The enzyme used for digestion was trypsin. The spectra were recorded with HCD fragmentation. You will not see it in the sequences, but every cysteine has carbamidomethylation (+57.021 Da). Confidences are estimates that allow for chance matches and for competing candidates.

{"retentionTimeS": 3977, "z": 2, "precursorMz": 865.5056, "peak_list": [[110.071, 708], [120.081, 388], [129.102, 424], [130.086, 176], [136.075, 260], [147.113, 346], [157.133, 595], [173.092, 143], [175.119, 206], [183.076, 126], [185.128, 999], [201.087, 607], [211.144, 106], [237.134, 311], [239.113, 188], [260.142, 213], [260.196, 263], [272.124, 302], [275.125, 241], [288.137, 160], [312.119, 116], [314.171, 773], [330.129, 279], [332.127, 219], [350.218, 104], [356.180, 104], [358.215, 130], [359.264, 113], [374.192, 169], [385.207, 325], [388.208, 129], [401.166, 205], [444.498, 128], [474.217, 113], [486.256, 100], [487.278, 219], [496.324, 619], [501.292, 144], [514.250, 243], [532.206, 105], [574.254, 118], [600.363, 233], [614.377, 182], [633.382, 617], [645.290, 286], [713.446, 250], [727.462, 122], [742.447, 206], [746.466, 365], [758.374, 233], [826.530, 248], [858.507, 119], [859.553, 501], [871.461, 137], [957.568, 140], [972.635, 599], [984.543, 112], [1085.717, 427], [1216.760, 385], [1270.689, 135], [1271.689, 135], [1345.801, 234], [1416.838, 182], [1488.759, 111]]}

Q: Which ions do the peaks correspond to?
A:
m/z 110.071: immonium H
m/z 129.102: y_1-H2O
m/z 130.086: y_1-NH3
m/z 147.113: y_1
m/z 157.133: a_2
m/z 173.092: internal AE-CO
m/z 183.076: internal AE-H2O
m/z 185.128: b_2
m/z 201.087: internal AE
m/z 237.134: internal HV
m/z 260.196: y_2
m/z 272.124: internal AEA
m/z 275.125: internal HH
m/z 312.119: internal EAE-H2O
m/z 314.171: b_3
m/z 330.129: internal EAE
m/z 332.127: internal AEM
m/z 350.218: internal HVL
m/z 358.215: internal MLL
m/z 359.264: y_3
m/z 374.192: internal HHV
m/z 385.207: b_4
m/z 388.208: internal LHH
m/z 401.166: internal AEAE
m/z 486.256: a_5
m/z 487.278: internal LHHV
m/z 496.324: y_4
m/z 501.292: internal LLHH
m/z 514.250: b_5
m/z 633.382: y_5
m/z 645.290: b_6
m/z 746.466: y_6
m/z 758.374: b_7
m/z 859.553: y_7
m/z 871.461: b_8
m/z 972.635: y_8
m/z 984.543: b_9
m/z 1085.717: y_9
m/z 1216.760: y_10
m/z 1345.801: y_11
m/z 1416.838: y_12

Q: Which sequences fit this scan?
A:
* LAEAEMLLLLHHVLK 99%

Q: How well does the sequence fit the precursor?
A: Since the calculated m/z is 865.5053, the error works out to +0.3 ppm.

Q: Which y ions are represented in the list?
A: y1, y2, y3, y4, y5, y6, y7, y8, y9, y10, y11 and y12.

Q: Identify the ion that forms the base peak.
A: At m/z 185.128 the ion is b_2, which denotes the first 2 residues (LA), charge 1+.

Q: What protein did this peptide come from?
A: Cytochrome P450 11B1, mitochondrial (CYP11B1, P15538), residues 455 to 469 (other genes whose proteins hold it: 1).